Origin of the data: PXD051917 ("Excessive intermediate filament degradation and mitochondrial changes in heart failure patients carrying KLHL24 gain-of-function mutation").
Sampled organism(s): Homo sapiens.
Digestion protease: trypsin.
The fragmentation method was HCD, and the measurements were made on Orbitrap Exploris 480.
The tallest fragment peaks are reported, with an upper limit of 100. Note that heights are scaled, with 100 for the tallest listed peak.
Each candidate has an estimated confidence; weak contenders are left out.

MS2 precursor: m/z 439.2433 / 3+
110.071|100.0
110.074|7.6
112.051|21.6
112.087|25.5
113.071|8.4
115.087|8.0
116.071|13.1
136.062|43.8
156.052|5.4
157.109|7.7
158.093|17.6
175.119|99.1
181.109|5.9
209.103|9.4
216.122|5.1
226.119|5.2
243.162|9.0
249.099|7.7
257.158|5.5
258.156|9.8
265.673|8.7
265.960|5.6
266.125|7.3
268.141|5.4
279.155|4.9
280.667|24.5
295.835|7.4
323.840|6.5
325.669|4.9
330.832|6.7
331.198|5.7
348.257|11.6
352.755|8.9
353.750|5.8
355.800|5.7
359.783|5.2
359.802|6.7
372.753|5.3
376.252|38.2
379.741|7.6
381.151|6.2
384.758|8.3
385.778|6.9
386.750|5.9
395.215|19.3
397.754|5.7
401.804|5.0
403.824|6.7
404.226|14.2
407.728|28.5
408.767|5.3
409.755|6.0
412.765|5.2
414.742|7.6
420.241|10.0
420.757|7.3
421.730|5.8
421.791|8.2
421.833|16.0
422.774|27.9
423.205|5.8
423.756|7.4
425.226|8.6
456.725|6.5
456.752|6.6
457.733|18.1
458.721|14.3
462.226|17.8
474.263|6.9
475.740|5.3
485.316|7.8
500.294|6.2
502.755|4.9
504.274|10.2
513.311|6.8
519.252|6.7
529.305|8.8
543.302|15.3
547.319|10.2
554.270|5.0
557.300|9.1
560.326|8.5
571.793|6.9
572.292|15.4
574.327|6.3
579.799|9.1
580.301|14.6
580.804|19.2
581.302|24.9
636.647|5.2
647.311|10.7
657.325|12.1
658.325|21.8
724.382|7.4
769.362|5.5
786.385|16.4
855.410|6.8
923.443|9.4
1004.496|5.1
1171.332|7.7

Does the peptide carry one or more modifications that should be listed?
Yes; a TMTpro tag on the N-terminus.

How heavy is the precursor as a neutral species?
In daltons, 1314.708, from (m/z − 1.00728) × 3.

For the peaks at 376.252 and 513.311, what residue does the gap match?
Gap 137.059: histidine (H), residue mass 137.059.

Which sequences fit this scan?
[TMTpro]-AHQDTQRR 0.85

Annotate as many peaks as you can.
Imm-H = 110.071, y1 = 175.119, b1 = 376.252, Imm-R-NH3 = 112.087, y4^2 = 280.667, y5-NH3 = 658.325, y7-NH3^2 = 462.226, y1-NH3 = 158.093, y6-NH3 = 786.385, y4-NH3 = 543.302, a1 = 348.257, y7-NH3 = 923.443, y4 = 560.326, a2 = 485.316, y1-H2O = 157.109, b2 = 513.311, internal-HQD = 381.151, b2^2 = 257.158

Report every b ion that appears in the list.
b1 and b2.

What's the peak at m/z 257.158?
m/z 257.158 is b2^2: the first 2 residues (AH), charge 2+.

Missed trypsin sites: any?
1 missed, following R7.

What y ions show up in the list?
y1 and y4.